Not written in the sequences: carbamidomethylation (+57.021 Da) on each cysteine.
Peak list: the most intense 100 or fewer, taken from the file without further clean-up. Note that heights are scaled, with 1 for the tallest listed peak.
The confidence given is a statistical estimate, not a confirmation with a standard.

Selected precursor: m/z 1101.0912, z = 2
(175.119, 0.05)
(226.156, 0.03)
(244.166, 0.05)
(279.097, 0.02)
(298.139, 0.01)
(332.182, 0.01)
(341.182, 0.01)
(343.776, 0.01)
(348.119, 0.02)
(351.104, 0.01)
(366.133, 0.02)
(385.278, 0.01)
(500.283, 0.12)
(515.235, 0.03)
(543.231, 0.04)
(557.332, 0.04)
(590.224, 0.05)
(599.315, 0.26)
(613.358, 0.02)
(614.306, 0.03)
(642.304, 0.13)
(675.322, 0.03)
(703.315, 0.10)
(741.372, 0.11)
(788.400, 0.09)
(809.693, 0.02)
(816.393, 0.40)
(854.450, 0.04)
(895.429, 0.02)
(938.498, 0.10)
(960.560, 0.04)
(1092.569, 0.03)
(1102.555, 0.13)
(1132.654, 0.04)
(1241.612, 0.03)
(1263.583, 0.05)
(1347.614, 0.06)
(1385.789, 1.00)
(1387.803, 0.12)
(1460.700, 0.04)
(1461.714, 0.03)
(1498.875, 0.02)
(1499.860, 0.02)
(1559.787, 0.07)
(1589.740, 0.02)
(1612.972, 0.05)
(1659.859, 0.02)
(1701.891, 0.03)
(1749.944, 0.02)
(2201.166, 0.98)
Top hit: KGECDLIPGVTAPHIIPVER
ID confidence: 90%
Modified residues: only the fixed ones | Calculated monoisotopic mass: 2200.1674 Da | Precursor mass error: +0.2 ppm | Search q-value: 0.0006
Fragment ions:
175.119 y1
298.139 b3-NH3
500.283 y4
590.224 b5
613.358 y5
703.315 b6
788.400 a7
816.393 b7
895.429 b8-H2O
960.560 y8
1092.569 precursor-NH3++
1132.654 y10
1241.612 b12
1385.789 y13
1498.875 y14
1701.891 b16
2201.166 precursor

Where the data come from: Sample origin: Enterobacter cloacae. Recorded for this sample: strain: ATCC 23355; material: cell lysate; extract: streptavidin enrichment of click-labelled proteins. Digestion protease: trypsin. These spectra were measured on Q Exactive Plus. Fragment peaks have been charge-reduced to 1+ wherever their charge could be determined.